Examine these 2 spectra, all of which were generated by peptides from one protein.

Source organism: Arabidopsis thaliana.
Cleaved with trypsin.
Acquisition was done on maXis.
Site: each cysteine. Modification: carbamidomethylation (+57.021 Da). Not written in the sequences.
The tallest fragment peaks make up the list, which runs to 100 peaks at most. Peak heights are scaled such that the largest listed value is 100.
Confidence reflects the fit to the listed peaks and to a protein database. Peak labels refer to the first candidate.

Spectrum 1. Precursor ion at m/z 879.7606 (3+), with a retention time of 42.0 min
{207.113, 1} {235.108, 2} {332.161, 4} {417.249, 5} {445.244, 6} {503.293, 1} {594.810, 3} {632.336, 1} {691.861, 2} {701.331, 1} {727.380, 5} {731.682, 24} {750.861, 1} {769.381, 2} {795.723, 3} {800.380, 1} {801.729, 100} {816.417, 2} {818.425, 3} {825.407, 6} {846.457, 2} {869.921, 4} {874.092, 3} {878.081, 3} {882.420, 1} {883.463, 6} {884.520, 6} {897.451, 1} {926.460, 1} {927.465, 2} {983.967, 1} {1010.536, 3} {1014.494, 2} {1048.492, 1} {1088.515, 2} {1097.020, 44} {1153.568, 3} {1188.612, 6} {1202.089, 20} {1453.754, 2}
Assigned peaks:
y4 503.293
y5 632.336
y8 927.465
y9 1014.494
y12^2+ 701.331
y13^2+ 750.861
y15^2+ 869.921
y16^2+ 926.460
y17^2+ 983.967
y18^2+ 1048.492
y19^2+ 1097.020
y20^2+ 1153.568
y20^3+ 769.381
y21^2+ 1202.089
y21^3+ 801.729
y22^3+ 825.407
b2 235.108
b3 332.161
b4 445.244
y19-NH3^2+ 1088.515
a2 207.113
a4 417.249
prec-NH3^3+ 874.092
Peptide matches:
#1 YAPLPEDLHTVSNWSGTHEVQTR, 99%

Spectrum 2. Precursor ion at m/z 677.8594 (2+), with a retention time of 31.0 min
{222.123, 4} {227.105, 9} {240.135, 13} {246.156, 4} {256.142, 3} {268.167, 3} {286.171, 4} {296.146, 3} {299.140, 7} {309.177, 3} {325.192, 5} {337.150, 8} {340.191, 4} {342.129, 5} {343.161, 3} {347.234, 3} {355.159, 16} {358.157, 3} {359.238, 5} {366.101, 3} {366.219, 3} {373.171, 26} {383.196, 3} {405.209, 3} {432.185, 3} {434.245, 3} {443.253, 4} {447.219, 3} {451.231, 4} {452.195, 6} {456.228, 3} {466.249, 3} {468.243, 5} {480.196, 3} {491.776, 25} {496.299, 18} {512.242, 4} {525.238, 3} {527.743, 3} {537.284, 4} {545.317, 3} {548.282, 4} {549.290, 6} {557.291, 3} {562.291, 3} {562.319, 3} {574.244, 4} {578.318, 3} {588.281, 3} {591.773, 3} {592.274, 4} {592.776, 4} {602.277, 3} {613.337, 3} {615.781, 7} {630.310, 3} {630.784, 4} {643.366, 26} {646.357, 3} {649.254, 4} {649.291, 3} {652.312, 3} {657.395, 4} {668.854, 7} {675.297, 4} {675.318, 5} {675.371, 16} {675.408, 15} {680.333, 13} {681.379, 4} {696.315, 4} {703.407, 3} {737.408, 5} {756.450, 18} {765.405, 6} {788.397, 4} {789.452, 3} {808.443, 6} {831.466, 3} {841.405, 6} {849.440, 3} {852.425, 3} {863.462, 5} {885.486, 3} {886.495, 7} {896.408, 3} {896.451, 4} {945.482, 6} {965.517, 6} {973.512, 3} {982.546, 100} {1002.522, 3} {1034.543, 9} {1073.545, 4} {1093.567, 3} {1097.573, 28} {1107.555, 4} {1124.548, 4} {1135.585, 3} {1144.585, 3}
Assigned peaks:
y2 246.156
y3 359.238
y4 496.299
y5 643.366
y6 756.450
y7 885.486
y7^2+ 443.253
y8 982.546
y8^2+ 491.776
y9 1097.573
y9^2+ 549.290
y10^2+ 613.337
b3 373.171
y7-H2O^2+ 434.245
y8-NH3 965.517
b2-H2O 240.135
b3-H2O 355.159
b7-H2O 841.405
prec-H2O^2+ 668.854
internal DPE 342.129
Peptide matches:
#1 EKDPELFHLAR, 99%

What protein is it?
L-galactono-1,4-lactone dehydrogenase, mitochondrial (GLDH, Q9SU56).

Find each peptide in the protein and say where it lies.
YAPLPEDLHTVSNWSGTHEVQTR (102-124), EKDPELFHLAR (260-270).

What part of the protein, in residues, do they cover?
The coverage comes to 34 of 610 residues, or 6%.